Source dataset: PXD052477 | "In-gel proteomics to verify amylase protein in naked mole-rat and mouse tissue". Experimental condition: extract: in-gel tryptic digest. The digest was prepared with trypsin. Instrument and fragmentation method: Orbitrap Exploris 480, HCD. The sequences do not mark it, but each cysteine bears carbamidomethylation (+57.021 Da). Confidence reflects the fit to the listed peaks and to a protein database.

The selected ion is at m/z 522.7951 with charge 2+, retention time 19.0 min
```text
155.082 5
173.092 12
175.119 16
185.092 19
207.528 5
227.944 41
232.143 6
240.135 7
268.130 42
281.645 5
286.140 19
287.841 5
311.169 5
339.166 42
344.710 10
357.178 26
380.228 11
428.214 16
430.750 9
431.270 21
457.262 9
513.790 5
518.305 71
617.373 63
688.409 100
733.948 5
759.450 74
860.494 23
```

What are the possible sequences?
(+42.01)-AATAAVSGAKR
Confidence: very high

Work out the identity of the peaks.
155.082 [internal AT-H2O], 173.092 [internal AT], 175.119 [y1], 185.092 [b2], 268.130 [b3-H2O], 286.140 [b3], 339.166 [b4-H2O], 344.710 [y7 2+], 357.178 [b4], 380.228 [y8 2+], 428.214 [b5], 430.750 [y9 2+], 431.270 [y4], 457.262 [y10-H2O 2+], 513.790 [precursor-H2O 2+], 518.305 [y5], 617.373 [y6], 688.409 [y7], 759.450 [y8], 860.494 [y9]

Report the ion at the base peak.
You are looking at y7 at m/z 688.409, which corresponds to the last 7 residues (AVSGAKR), charge 1+.

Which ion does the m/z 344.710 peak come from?
The peak at m/z 344.710 is y7 2+: the last 7 residues (AVSGAKR), charge 2+.

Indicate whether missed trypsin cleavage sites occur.
1 (after K10).

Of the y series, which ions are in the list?
y1, y4, y5, y6, y7, y8 and y9.